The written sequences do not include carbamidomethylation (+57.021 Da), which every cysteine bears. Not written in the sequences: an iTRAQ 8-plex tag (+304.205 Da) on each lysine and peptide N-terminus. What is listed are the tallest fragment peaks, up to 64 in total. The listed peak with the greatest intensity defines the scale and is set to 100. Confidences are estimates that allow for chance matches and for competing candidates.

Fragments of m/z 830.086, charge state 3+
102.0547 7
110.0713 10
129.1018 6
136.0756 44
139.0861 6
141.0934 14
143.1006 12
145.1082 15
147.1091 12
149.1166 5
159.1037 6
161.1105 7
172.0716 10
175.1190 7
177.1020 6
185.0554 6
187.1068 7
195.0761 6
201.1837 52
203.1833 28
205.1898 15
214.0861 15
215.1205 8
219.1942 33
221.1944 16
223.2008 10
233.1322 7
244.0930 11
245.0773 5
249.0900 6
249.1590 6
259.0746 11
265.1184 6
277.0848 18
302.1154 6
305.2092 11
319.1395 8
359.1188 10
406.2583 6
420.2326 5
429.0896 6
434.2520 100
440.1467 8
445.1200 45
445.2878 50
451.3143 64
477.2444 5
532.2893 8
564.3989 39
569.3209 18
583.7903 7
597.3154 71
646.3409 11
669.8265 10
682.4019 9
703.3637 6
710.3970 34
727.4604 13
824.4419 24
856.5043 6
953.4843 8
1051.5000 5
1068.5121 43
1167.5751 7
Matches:
  EYLNEDVNGFM(+15.99)EYLK	confident
Calculated monoisotopic mass: 2487.2453 Da | Share of listed intensity explained: 55% | Protein match: Zinc finger CCHC domain-containing protein 9 (Zcchc9, Q5XII6) | Residues: 66-80
Identified fragments: y1 451.3143, y2 564.3989, y3 727.4604, y4 856.5043, b1 434.2520, b2 597.3154, b3 710.3970, b4 824.4419, b5 953.4843, b6 1068.5121, b7 1167.5751, a1 406.2583, a2 569.3209, a3 682.4019, internal NG 172.0716, internal NE 244.0930, internal ED 245.0773, internal M(+15.99)E-CO 249.0900, internal M(+15.99)E-H2O 259.0746, internal M(+15.99)E 277.0848, internal NGF 319.1395, internal NED 359.1188, internal M(+15.99)EY 440.1467, imm(E) 102.0547, imm(Y) 136.0756, cleaved tag 305.2092

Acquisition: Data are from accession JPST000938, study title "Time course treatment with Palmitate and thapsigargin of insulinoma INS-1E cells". This one is from Rattus rattus. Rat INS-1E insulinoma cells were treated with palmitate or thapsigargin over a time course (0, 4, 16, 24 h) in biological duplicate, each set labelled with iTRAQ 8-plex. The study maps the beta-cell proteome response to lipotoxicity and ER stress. Digestion protease: trypsin. Recorded with HCD fragmentation (instrument: LTQ Orbitrap Velos).